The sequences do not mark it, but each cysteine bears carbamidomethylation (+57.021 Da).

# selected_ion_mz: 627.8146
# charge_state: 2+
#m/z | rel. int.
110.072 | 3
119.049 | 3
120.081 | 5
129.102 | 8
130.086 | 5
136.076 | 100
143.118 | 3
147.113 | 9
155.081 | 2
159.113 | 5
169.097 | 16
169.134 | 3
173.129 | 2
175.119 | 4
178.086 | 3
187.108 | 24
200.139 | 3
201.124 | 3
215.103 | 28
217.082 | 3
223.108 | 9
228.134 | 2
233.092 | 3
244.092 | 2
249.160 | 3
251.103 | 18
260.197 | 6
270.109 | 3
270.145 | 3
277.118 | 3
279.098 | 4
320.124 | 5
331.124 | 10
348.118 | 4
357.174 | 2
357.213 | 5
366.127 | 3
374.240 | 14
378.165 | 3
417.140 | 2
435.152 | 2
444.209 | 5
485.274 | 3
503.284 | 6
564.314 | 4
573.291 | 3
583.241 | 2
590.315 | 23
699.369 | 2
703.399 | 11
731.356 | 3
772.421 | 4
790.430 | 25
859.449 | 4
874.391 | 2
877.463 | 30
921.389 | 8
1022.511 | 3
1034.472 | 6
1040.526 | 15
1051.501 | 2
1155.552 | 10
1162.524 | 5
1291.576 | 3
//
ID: VDYSSLSENLK 0.99
Mods: none; Theoretical neutral mass: 1253.6139 Da; Backbone bonds with an ion: 10 of 10; Protein: Structural maintenance of chromosomes protein (LOC118268960, A0A2H1WK95); Location: 978-988; Protein's organism: Spodoptera frugiperda; Measured neutral mass: 1253.615 Da; Residues the ladder does not order: none
Fragment annotation:
y1-H2O	129.102
y1-NH3	130.086
Y immonium	136.076
y1	147.113
int. SL-CO	173.129
a2	187.108
int. NL-CO	200.139
int. SL	201.124
b2	215.103
int. SE	217.082
int. YS-CO	223.108
int. NL	228.134
int. YS-H2O	233.092
int. EN	244.092
int. YS	251.103
y2	260.197
int. DY	279.098
int. SEN	331.124
int. DYS-H2O	348.118
int. ENL	357.174
y3-NH3	357.213
int. DYS	366.127
y3	374.240
b3	378.165
int. LSEN	444.209
y4-H2O	485.274
y4	503.284
y5-NH3	573.291
y5	590.315
y6	703.399
y7-H2O	772.421
y7	790.430
y8-H2O	859.449
y8	877.463
y9-H2O	1022.511
y9	1040.526
y10	1155.552

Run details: Species listed for the study: Spodoptera frugiperda and Trichoplusia ni. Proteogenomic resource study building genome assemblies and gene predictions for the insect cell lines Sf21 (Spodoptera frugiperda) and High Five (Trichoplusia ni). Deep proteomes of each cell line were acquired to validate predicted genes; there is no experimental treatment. Sample details: strain: Sf21; material: cells; extract: tryptic peptides, high pH reversed-phase prefractionated; method: MaxQuant Andromeda peak list, HCD FTMS. Digestion was done with trypsin. Fragments with a clear isotope pattern were recalculated as singly charged ions.